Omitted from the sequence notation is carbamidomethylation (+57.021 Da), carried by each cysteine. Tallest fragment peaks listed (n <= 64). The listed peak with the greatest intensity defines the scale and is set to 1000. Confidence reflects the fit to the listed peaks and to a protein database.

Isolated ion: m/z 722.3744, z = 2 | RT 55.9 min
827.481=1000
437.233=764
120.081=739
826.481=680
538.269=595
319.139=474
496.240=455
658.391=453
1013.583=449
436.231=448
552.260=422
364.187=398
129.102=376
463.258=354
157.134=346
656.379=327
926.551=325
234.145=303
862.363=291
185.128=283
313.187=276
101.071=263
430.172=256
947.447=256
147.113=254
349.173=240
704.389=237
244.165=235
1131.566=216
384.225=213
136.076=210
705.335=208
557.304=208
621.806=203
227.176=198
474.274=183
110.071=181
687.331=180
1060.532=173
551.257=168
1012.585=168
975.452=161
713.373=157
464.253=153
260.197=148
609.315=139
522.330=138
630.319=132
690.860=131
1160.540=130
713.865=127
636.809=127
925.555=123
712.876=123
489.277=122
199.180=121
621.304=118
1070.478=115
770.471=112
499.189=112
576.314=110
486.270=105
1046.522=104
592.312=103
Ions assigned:
y7: 947.447
y8 +I: 1060.532
y9 +A: 1131.566
y10++ +Q: 630.319
b2 +AI: 185.128
b3 +Q: 313.187
b4 +A: 384.225
b10++: 592.312
y10-NH3++: 621.806
a2: 157.134
prec-H2O++: 713.373
prec-NH3++: 713.865
immonium Q: 101.071
immonium H: 110.071
immonium Y: 136.076
Best candidate: AIQAIEEKYHLE
Probability: 90%
Molecular formula: C65H102N16O21
Intensity explained: 19%
Cleavages seen: 5 of 11
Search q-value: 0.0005
Precursor neutral mass: 1442.734 Da
Residues the ladder does not order: A1-I2, E6-H10, L11-E12

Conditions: The enzyme used for digestion was trypsin. MS2 spectra: HCD, acquired on Orbitrap Exploris 480.